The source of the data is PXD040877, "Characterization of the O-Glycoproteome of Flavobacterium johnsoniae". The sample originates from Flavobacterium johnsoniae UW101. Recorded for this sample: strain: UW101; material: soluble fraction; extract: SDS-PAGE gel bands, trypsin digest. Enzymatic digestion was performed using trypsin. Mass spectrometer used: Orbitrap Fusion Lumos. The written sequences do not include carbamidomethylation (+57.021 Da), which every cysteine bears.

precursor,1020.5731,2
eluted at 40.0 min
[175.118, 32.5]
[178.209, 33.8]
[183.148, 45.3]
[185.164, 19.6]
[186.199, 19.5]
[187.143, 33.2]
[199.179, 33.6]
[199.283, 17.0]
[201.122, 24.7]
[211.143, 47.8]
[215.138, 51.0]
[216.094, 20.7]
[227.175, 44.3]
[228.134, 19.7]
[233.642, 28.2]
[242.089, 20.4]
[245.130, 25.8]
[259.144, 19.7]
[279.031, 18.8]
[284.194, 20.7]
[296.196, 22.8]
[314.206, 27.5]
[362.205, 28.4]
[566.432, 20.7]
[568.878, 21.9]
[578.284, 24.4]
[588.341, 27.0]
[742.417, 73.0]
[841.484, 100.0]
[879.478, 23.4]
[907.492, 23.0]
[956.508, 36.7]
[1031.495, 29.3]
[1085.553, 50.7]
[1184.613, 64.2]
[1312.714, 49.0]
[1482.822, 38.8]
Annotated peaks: {"y1": 175.118, "y5": 588.341, "y7": 742.417, "y8": 841.484, "y9": 956.508, "y10": 1085.553, "y11": 1184.613, "y12": 1312.714, "y14": 1482.822, "y17++": 907.492, "b2": 227.175, "b3": 314.206, "b3-H2O": 296.196, "a2": 199.179, "int(IS)": 201.122, "int(LM)": 245.130}
Suggested sequence: LISLMGLKVEDVPGVTVNR
Match confidence: 0.99
Formula: C90H158N24O27S
Precursor mass error: -6.5 ppm
Share of listed intensity explained: 54%
Backbone bonds with an ion: 11 of 18
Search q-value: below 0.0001
Protein: acetyl-CoA C-acyltransferase (Fjoh_4755, A5FAL9)
Residues: 71-89
Measured neutral mass: 2039.132 Da
Order not fixed by the main ion series: L4-M5, G6-L7, P13-G14, V15-N18